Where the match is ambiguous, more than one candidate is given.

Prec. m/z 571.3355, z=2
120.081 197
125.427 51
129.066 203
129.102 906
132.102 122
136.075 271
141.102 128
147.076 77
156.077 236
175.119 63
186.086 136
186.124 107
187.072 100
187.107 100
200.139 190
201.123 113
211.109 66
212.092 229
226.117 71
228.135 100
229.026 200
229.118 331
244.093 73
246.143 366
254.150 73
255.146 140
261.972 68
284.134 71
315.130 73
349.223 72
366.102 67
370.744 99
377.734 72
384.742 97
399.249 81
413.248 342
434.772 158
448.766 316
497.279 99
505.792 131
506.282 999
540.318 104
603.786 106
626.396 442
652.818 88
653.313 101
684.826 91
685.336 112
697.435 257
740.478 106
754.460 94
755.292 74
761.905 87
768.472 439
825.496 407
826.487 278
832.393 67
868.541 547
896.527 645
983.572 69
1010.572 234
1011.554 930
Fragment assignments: {"y(1) +L": 132.102, "y(2) +N": 246.143, "b(5)": 626.396, "b(6) +A": 697.435, "b(6)++": 349.223, "b(7) +A": 768.472, "b(7)++": 384.742, "b(8) +G": 825.496, "b(8)++": 413.248, "b(9) +A": 896.527, "b(9)++": 448.766, "b(10) +N": 1010.572, "b(10)++": 505.792, "y(2)-H2O": 228.135, "y(2)-NH3": 229.118, "b(10)-NH3++": 497.279, "a(7)": 740.478, "a(9)": 868.541, "int(DAAG)": 315.130}
Plausible peptides: {"KRILDAAGANL": "99%"}
PTMs: none
Formula: C49H88N16O15
Monoisotopic mass: 1140.6615 Da
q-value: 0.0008
Protein match: Glyoxylate reductase/hydroxypyruvate reductase (GRHPR, Q9UBQ7)
Organism: Homo sapiens
Precursor neutral mass: 1140.656 Da
Residues whose order the peaks leave open: K1-D5

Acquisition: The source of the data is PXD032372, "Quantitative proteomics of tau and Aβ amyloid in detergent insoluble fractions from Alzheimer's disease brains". Species sampled: Homo sapiens. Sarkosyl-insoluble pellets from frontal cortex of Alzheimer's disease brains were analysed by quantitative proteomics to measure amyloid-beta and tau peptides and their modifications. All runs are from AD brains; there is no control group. Sample conditions: material: frontal cortex; clinical group: Alzheimer's disease. Digestion of the proteins employed Lys-N. Instrument = Orbitrap Eclipse; fragmentation = HCD.